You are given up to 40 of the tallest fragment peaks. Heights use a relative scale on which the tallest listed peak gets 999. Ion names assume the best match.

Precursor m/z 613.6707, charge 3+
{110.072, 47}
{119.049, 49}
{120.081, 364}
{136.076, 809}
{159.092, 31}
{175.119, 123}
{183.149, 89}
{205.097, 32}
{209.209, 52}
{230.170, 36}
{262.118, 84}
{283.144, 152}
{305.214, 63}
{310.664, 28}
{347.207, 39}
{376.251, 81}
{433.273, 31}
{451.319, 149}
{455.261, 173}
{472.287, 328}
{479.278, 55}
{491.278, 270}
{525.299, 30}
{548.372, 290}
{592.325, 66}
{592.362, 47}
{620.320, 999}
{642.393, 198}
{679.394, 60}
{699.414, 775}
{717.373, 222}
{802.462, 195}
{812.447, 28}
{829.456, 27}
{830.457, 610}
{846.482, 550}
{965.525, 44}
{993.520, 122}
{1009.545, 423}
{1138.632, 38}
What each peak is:
- y1, 175.119
- y4, 472.287
- y6, 642.393
- y7, 699.414
- y8, 846.482
- y9, 1009.545
- b1, 376.251
- b2, 491.278
- b3, 620.320
- b4, 717.373
- b5, 830.457
- b6, 993.520
- y4-NH3, 455.261
- y8-NH3, 829.456
- b5-H2O, 812.447
- a3, 592.325
- a5, 802.462
- a6, 965.525
- internal FG, 205.097
- internal FGG, 262.118
- immonium F, 120.081
- immonium Y, 136.076
- intact tag, 305.214
Proposed peptide: (+304.21)-ADEPIYFGGLPSLR
Est. probability: 99%
Could also be: none
Formula: C79[13C]7H132N18[15N]2O24
Calculated mass: 1837.9899 Da
Mass error: +0.2 ppm
Explained intensity: 84%
Bonds covered: 10 of 13
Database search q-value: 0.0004
Source protein: Laminin subunit alpha-2 (LAMA2, A0A9F5ICV6)
Position in protein: 1923-1936
Organism: Python bivittatus
Precursor neutral mass: 1837.990 Da
Stretches of unproven order: G9-L10, P11-L13

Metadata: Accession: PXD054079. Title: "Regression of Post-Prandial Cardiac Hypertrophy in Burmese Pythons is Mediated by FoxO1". The origin of the sample is Python bivittatus. Conditions of this sample: material: heart ventricle tissue; mixed: pooled feeding timepoints (TMT multiplex). Cleavage enzyme: trypsin. Instrument used: Q Exactive HF-X. The software merged each recognised isotope cluster into one peak at charge 1.